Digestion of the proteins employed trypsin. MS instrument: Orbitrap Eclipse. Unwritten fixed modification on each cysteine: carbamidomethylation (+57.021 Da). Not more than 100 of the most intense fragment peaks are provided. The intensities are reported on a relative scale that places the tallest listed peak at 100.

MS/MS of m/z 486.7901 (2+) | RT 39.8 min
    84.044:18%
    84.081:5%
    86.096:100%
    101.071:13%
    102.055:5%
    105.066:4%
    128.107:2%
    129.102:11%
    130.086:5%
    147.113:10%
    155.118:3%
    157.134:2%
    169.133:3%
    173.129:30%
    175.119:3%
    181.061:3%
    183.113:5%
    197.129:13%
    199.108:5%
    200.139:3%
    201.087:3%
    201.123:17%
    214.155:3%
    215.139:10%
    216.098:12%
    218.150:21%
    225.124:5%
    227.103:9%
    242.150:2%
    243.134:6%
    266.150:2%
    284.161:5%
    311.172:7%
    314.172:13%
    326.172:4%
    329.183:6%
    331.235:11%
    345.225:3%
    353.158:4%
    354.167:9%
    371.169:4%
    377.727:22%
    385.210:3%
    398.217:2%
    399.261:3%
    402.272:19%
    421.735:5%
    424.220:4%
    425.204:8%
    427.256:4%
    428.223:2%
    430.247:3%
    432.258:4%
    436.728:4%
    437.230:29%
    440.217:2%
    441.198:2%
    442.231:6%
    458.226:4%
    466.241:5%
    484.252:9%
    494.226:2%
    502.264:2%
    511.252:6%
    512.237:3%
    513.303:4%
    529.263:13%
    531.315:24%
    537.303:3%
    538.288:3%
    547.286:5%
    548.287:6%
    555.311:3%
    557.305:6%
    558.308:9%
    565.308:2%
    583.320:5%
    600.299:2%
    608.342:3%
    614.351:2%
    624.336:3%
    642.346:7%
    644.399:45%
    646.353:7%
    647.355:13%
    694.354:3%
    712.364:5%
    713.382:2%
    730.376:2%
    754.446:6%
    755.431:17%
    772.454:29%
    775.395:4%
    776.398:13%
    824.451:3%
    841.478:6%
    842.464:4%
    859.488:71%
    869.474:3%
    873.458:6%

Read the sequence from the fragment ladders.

Neutral mass 971.566 Da (precursor m/z 486.7901, 2+).

y series, reading in from the C-terminus, initial value water plus a proton (19.018):
y1 147.113: +128.095 = K
y2 218.150: +71.037 = A
y3 331.235: +113.085 = L/I
y4 402.272: +71.037 = A
y5 531.315: +129.043 = E
y6 644.399: +113.084 = L/I
y7 772.454: +128.055 = Q
y8 859.488: +87.034 = S
MH+ - last y ion: 113.08 = L/I

b series, N-terminal end first, starting from the mass of a proton (1.007):
b2 201.123: +200.116 = possibly L/I + S, or T + V (order not shown)
b3 329.183: +128.060 = Q
b 642.346: +313.163 = unidentified residues
b 755.431: +113.085 = L/I
Last b ion to whole peptide (MH+, less water): 199.13 = possibly A + K (order not shown)

With a calculated mass of 971.565 Da, ISQLEAIAK is the matched peptide. The steps do not tell L from I, so the letters chosen there are not shown by the ladders.

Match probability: 0.99
Ions assigned: {"86.096": "Imm-L/I", "859.488": "y8", "644.399": "y6", "173.129": "a2", "772.454": "y7", "531.315": "y5", "377.727": "y7-H2O(2+)", "218.150": "y2", "402.272": "y4", "84.044": "Imm-E-H2O", "755.431": "b7", "201.123": "b2", "101.071": "Imm-Q", "314.172": "int. LEA", "216.098": "int. SQ", "129.102": "y1-H2O", "331.235": "y3", "215.139": "int. LE-CO", "147.113": "y1", "311.172": "b3-H2O", "642.346": "b6", "329.183": "b3", "841.478": "y8-H2O", "243.134": "int. LE", "754.446": "y7-H2O", "442.231": "int. QLEA", "183.113": "b2-H2O", "130.086": "y1-NH3", "84.081": "Imm-K-NH3", "225.124": "int. LE-H2O", "102.055": "Imm-E", "421.735": "y8-NH3(2+)", "513.303": "y5-H2O", "427.256": "int. LEAI", "458.226": "int. SQLE", "842.464": "y8-NH3", "385.210": "int. EAIA", "200.139": "y2-H2O", "624.336": "b6-H2O", "201.087": "int. EA", "430.247": "y8(2+)", "214.155": "int. QL-CO", "614.351": "a6", "242.150": "int. QL"}